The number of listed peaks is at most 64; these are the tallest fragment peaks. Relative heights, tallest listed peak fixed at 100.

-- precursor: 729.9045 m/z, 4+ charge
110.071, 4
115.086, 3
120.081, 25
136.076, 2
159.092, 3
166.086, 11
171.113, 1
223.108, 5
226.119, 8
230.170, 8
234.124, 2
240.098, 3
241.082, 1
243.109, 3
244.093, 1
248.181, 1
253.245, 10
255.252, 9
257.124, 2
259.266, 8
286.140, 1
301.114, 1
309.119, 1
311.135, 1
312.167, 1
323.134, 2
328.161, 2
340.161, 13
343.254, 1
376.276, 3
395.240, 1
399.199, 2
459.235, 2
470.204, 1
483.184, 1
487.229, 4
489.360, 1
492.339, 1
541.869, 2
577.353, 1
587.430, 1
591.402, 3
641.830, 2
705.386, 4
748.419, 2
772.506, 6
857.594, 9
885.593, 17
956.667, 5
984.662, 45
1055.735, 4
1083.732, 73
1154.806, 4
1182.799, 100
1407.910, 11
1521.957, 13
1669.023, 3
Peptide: (+229.16)-K(+229.16)GQLVVVPQNFVVAQQAGNEEGF [99%]
PTMs: a TMT 6/10/11-plex tag on the N-terminus and a TMT 6/10/11-plex tag on K1
Chemical formula: C126[13C]8H212N32[15N]2O38
Precursor error: -0.8 ppm
Intensity explained: 83%
From protein: Cupin type-1 domain-containing protein (KIW84_063801, A0A9D4W9W0)
Protein's organism: Pisum sativum
Precursor neutral mass: 2915.589 Da
Peptide ends: one end was not made by the enzyme
Residues the ladder does not order: G2-Q3, P8-Q9, V12-E21
Annotated peaks: 166.09 [y1], 223.11 [y2], 587.43 [b1], 772.51 [b3], 885.59 [b4], 984.66 [b5], 1083.73 [b6], 1182.80 [b7], 1407.91 [b9], 1521.96 [b10], 1669.02 [b11], 857.59 [a4], 956.67 [a5], 1055.74 [a6], 1154.81 [a7], 171.11 [int. VA], 226.12 [int. PQ], 243.11 [int. QN], 244.09 [int. NE], 257.12 [int. QQ], 301.11 [int. GNE], 328.16 [int. AQQ], 340.16 [int. PQN], 399.20 [int. AQQA], 487.23 [int. PQNF], 120.08 [imm. F], 230.17 [whole tag]

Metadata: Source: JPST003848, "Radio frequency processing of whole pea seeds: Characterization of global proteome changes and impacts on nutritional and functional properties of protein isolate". In terms of species, the sample is from Lathyrus oleraceus subsp. oleraceus. Sample conditions: material: seed protein isolate. Proteins were proteolysed with trypsin. Note that the instrument was Q Exactive.